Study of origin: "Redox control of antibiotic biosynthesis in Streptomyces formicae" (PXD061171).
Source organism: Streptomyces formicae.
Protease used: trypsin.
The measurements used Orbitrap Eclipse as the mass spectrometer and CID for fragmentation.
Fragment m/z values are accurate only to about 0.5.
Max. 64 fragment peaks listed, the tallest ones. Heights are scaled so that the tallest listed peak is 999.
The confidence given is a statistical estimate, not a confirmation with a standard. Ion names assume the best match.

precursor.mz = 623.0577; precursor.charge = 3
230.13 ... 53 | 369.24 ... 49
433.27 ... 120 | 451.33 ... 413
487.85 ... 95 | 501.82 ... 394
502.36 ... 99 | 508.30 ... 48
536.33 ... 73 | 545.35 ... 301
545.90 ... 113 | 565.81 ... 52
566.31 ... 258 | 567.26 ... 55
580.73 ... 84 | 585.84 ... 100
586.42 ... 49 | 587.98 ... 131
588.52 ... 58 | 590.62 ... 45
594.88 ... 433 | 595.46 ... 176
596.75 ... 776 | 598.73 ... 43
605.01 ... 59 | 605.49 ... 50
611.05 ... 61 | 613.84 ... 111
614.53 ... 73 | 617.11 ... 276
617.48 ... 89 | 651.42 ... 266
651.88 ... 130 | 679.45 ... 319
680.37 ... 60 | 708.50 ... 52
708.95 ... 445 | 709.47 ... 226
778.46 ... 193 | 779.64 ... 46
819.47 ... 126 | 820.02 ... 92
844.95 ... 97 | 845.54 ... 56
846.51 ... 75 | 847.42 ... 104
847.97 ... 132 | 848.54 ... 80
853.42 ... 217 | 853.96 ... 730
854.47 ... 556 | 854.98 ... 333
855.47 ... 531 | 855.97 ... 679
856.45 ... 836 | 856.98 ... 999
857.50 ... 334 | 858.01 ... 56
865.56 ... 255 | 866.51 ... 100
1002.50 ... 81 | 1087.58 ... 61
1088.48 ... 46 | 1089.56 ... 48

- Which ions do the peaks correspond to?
  b8 2+ 708.95
b6 2+ 594.88
y1 451.33
y6 2+ or b4 2+ 501.82
y3 679.45
b5 2+ 545.35
prec-H2O 3+ 617.11
b7 2+ 651.42
y2 566.31
y5 or b3 865.56
a1 709.47
y4 778.46
b6-H2O 2+ 585.84
y6 or b4 1002.50
b5-H2O 2+ 536.33
y3 M+1 680.37
y2 M+1 567.26
y8 2+ 565.81
b1 2+ 369.24
b5 1089.56
y4 M+1 779.64

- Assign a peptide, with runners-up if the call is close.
  1. (+304.21)-K(+304.21)GAHSVLDK(+304.21) - near certain, 99%